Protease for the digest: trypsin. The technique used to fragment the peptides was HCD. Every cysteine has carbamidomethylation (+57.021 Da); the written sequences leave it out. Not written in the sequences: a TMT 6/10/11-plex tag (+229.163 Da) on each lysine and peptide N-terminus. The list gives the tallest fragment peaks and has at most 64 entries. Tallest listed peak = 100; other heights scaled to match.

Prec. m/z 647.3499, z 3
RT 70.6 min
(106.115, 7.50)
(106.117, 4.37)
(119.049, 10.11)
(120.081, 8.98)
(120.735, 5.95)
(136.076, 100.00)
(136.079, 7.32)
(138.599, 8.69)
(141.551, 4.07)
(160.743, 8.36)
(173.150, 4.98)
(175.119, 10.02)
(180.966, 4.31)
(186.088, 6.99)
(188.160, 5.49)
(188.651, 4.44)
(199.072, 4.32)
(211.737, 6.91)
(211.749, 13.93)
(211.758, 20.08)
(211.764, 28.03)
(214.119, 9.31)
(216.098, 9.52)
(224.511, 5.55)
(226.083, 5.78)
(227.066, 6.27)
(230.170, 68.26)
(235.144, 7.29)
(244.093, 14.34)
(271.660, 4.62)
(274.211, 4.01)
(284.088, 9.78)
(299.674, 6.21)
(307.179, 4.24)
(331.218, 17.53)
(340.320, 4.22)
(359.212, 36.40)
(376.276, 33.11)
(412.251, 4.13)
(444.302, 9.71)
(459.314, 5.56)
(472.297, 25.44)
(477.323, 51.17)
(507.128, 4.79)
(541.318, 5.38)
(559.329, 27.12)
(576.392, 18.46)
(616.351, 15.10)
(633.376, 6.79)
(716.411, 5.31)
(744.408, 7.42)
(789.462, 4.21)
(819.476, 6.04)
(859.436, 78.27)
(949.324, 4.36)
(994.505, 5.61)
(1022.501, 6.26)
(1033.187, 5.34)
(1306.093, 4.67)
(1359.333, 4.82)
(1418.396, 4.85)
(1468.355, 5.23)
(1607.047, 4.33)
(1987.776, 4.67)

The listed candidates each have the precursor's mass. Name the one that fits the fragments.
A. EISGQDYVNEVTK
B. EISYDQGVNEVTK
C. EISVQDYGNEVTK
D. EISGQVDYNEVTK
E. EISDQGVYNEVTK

A. Number of matched b and y ions: 11 for A, 8 for B, 7 for C, 9 for D and 9 for E.

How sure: 0.99
Interpreted peaks: 376.276 (y1) | 477.323 (y2) | 576.392 (y3) | 819.476 (y5) | 359.212 (b1) | 472.297 (b2) | 559.329 (b3) | 616.351 (b4) | 744.408 (b5) | 859.436 (b6) | 1022.501 (b7) | 459.314 (y2-18) | 331.218 (a1) | 444.302 (a2) | 716.411 (a5) | 994.505 (a7) | 186.088 (int. GQ) | 214.119 (int. VN) | 216.098 (int. QD-28) | 244.093 (int. QD) | 136.076 (imm Y) | 230.170 (cleaved tag)